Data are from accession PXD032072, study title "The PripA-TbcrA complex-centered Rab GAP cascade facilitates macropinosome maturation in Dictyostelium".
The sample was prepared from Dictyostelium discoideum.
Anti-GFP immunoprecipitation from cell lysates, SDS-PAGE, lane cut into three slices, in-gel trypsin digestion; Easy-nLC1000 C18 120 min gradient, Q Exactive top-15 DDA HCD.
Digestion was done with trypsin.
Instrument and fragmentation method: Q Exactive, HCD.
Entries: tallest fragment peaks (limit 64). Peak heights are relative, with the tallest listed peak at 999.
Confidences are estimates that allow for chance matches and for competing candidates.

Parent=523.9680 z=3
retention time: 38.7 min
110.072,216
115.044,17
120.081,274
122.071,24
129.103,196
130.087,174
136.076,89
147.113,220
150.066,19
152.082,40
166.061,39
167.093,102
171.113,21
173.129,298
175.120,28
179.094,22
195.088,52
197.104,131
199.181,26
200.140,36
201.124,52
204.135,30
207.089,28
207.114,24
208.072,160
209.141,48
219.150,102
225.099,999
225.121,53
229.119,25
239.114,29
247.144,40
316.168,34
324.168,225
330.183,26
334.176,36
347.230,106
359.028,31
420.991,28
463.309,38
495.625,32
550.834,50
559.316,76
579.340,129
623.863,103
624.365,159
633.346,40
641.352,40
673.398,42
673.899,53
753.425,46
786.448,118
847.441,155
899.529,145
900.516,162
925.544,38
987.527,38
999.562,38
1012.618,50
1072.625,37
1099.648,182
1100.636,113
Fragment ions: y1 (147.113); y3 (347.230); y5 (559.316); y7 (786.448); y8 (899.529); y9 (1012.618); y10 (1099.648); y11^2 (623.863); y12^2 (673.398); b2 (225.099); b3 (324.168); y1-H2O (129.103); y1-NH3 (130.087); b2-H2O (207.089); a2 (197.104); int SI-CO (173.129); int SI (201.124); int VF-CO (219.150); int VF (247.144); int VFS-H2O (316.168); int VFS (334.176); immonium H (110.072); immonium F (120.081); y12^2 iso1 (673.899)
Candidate peptides:
1. SHVFSIIARPDSLK, 99%
Modified residues: none; Intensity explained: 65%; Protein match: Protein DD3-3 (DD3-3, Q58A42); Position in protein: 373-386; Protein's organism: Dictyostelium discoideum; Measured neutral mass: 1568.882 Da; Order not shown by the fragments: S1-H2, A8-R9, P10-D11, S12-L13